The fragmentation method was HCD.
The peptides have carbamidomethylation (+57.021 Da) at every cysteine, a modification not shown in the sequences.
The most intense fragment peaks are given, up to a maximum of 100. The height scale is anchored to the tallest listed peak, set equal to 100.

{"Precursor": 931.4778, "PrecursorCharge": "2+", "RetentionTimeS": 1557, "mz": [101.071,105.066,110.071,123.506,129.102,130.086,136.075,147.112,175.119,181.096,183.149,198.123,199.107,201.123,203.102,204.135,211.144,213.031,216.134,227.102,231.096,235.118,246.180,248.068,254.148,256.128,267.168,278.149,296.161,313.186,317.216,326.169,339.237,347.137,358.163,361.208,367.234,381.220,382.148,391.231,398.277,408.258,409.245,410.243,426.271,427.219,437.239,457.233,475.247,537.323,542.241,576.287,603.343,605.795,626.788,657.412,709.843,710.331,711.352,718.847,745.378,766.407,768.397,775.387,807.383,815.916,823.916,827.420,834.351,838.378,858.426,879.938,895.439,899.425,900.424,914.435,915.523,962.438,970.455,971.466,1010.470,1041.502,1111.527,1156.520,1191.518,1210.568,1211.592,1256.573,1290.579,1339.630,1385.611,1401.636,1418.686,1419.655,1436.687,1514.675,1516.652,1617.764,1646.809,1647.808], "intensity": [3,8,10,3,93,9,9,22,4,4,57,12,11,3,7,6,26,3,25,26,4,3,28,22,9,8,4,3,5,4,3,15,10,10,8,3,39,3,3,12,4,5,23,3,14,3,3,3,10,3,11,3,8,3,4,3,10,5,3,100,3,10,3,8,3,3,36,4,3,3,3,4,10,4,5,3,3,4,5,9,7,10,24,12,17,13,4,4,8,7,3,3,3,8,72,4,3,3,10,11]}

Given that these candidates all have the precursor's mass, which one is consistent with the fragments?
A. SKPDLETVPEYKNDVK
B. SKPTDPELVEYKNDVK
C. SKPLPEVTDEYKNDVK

Answer: C
Matches (b and y ions) = 13 for A, 13 for B and 20 for C.

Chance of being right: 0.99
Explained peaks: 129.102 (y1-H2O) | 130.086 (y1-NH3) | 136.075 (imm(Y)) | 147.112 (y1) | 183.149 (internal PL-CO) | 198.123 (b2-H2O) | 199.107 (b2-NH3) | 201.123 (internal VT) | 211.144 (internal PL) | 216.134 (b2) | 227.102 (internal PE) | 246.180 (y2) | 296.161 (b3-NH3) | 313.186 (b3) | 326.169 (internal PEV) | 339.237 (internal KPL) | 361.208 (y3) | 398.277 (a4) | 408.258 (b4-H2O) | 409.245 (b4-NH3) | 426.271 (b4) | 427.219 (internal PEVT) | 437.239 (internal PLPE) | 457.233 (y4-H2O) | 475.247 (y4) | 542.241 (internal PEVTD) | 603.343 (y5) | 605.795 (y10++) | 709.843 (y12-H2O++) | 710.331 (y12-NH3++) | 718.847 (y12++) | 766.407 (y6) | 775.387 (y13++) | 823.916 (y14++) | 858.426 (b15++) | 895.439 (y7) | 1010.470 (y8) | 1111.527 (y9) | 1339.630 (y11) | 1418.686 (y12-H2O) | 1419.655 (y12-NH3) | 1436.687 (y12) | 1646.809 (y14) | 1647.808 (y14 iso1)